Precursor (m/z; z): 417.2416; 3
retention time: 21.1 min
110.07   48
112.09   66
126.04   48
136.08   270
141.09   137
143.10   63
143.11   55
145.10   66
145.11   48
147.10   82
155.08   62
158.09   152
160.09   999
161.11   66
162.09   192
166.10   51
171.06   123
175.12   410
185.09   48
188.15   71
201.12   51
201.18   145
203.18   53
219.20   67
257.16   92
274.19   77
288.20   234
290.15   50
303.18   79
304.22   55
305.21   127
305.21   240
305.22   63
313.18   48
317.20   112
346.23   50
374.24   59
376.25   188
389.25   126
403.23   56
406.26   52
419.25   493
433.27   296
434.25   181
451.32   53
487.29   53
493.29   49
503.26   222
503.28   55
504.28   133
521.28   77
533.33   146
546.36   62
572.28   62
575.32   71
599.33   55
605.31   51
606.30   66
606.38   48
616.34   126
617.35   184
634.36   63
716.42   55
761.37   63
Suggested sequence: [iTRAQ8plex]-ESLLAEQR
How sure: 90%
Modified residues: an iTRAQ 8-plex tag on the N-terminus
Formula: C46[13C]7H92N15[15N]O18
Calculated monoisotopic mass: 1248.6981 Da
Bond coverage: 6 of 7
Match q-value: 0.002
From protein: Nucleoprotein TPR (Tpr, F6ZDS4)
Residues: 877-884
Neutral mass: 1248.703 Da
Order not fixed by the main ion series: A5-E6
What each peak is:
y1-NH3+	158.09
y1+	175.12
y2+	303.18
whole tag	305.21
a1+	406.26
b1+	434.25
a2+	493.29
y4+	503.26
b2-H2O+	503.28
b2+	521.28
a3+	606.38
y5+	616.34
b3+	634.36

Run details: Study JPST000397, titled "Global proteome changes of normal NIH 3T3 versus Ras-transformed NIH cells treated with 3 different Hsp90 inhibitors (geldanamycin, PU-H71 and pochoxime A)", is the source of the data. The sample material stems from Mus musculus. Sample conditions: material: cultured fibroblast cells; time: 24 h treatment; medium: DMEM with 10% fetal bovine serum; mixed in run: normal NIH-3T3 and Ras-transformed NIH-3T3 cells treated with vehicle (DMSO), geldanamycin, PU-H71 or pochoxime A. The digestion used trypsin. Instrument = TripleTOF 5600.